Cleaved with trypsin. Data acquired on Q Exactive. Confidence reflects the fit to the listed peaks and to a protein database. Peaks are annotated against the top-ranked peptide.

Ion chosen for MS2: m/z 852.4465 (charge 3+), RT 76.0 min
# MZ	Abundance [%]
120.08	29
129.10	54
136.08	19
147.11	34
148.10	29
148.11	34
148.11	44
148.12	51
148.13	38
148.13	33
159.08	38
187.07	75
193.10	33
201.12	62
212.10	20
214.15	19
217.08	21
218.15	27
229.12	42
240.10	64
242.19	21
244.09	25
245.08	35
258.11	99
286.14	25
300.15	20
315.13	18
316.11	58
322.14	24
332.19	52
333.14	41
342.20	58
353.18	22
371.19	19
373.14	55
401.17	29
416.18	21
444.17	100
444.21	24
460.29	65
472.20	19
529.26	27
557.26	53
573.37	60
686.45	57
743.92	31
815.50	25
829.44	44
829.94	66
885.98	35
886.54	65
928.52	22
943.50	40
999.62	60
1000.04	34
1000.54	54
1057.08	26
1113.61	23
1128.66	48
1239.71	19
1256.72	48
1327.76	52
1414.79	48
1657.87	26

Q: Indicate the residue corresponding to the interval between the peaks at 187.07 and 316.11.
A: A gap of 129.04 fits glutamate (E), residue mass 129.04.

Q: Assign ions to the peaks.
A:
mz,ion
129.10,y1-H2O
147.11,y1
159.08,a2
187.07,b2
201.12,y2-NH3
217.08,internal-DE-CO
218.15,y2
229.12,internal-LD
240.10,internal-EQ-H2O
242.19,internal-LK
244.09,internal-GDA
245.08,internal-DE
258.11,internal-EQ
286.14,internal-DIG
316.11,b3
332.19,y3
342.20,internal-ILD
353.18,internal-EQI-H2O
371.19,internal-EQI
373.14,internal-DEQ
401.17,internal-DIGD
416.18,a4
444.17,b4
460.29,y4
529.26,a5
557.26,b5
573.37,y5
686.45,y6
815.50,y7
829.44,y16^2
829.94,y16^2 isotope
885.98,y17^2
886.54,y8
943.50,y18^2
999.62,y9
1000.04,y19^2
1000.54,y19^2 isotope
1128.66,y10
1256.72,y11
1327.76,y12
1414.79,y13
1657.87,y16

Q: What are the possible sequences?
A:
1. ADEQILDIGDASAQELAEILKNAK (confidence 0.99)

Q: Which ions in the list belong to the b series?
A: b2, b3, b4 and b5.

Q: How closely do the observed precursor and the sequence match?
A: Calc. m/z 852.4448, error +2.0 ppm.

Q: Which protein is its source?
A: Phosphoglycerate kinase (pgk, Q8XD03), residues 279 to 302.